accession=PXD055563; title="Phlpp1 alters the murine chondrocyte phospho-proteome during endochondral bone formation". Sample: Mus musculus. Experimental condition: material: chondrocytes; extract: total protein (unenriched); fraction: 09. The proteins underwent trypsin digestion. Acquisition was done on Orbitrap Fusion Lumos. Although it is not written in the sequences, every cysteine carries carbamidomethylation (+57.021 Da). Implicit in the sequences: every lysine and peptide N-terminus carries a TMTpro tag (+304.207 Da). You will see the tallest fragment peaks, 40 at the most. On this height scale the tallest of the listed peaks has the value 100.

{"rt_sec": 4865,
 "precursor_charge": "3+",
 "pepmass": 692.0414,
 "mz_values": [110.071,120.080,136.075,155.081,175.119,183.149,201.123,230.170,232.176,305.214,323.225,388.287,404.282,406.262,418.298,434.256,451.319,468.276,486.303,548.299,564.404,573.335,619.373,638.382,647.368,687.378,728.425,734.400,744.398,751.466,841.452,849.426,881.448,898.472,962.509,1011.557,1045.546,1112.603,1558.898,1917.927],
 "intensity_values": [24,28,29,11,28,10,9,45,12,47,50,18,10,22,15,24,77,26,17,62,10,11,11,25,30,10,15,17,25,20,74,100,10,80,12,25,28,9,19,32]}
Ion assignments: 155.081 (GP internal) | 175.119 (y1) | 305.214 (whole tag) | 406.262 (a1) | 434.256 (b1) | 486.303 (y4) | 548.299 (b2) | 573.335 (y5) | 619.373 (a3) | 647.368 (b3) | 687.378 (y6) | 734.400 (b4) | 744.398 (y7) | 841.452 (y8) | 849.426 (b5) | 881.448 (y9-NH3) | 898.472 (y9) | 962.509 (b6) | 1011.557 (y10) | 1045.546 (b7-H2O) | 1112.603 (y11)
Rank 1: ENVSDLTLGPGNSPITR (confidence 0.99)
PTMs: only the fixed ones; Formula: C82[13C]7H149N23[15N]2O31; Calculated monoisotopic mass: 2073.1027 Da; Error: -0.2 ppm; Backbone bonds with an ion: 14 of 16; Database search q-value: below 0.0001; Source protein: AMMECR1-like protein (Ammecr1l, Q8JZZ6); Neutral mass: 2073.102 Da